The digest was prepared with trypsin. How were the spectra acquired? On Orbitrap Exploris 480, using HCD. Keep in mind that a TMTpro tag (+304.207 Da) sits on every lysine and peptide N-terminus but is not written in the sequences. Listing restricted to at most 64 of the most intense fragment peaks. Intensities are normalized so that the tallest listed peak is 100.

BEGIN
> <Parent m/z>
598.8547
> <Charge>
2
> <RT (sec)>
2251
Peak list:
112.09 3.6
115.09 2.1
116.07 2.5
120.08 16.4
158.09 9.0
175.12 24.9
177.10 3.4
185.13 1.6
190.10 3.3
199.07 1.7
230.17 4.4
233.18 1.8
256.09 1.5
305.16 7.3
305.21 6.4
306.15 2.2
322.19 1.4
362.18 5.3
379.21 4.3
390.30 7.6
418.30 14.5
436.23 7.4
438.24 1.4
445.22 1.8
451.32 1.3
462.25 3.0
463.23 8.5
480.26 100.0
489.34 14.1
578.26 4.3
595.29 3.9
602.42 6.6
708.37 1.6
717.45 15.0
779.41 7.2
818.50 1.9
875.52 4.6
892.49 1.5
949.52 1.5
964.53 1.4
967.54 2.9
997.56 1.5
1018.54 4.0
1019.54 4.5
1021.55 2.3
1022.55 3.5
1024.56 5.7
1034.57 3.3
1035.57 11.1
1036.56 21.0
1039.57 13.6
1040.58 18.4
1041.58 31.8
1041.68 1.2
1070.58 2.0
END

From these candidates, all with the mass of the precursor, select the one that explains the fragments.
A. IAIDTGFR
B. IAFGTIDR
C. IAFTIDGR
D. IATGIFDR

A
Number of matched b and y ions: 13 for A, 5 for B, 5 for C and 5 for D.

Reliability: 99%
Ions assigned:
175.12	y1
322.19	y2
379.21	y3
480.26	y4
595.29	y5
708.37	y6
779.41	y7
418.30	b1
489.34	b2
602.42	b3
717.45	b4
818.50	b5
875.52	b6
158.09	y1-NH3
305.16	y2-NH3
362.18	y3-NH3
462.25	y4-H2O
463.23	y4-NH3
578.26	y5-NH3
390.30	a1
185.13	internal AI
306.15	internal TGF
112.09	imm. R-NH3
120.08	imm. F
305.21	tag ion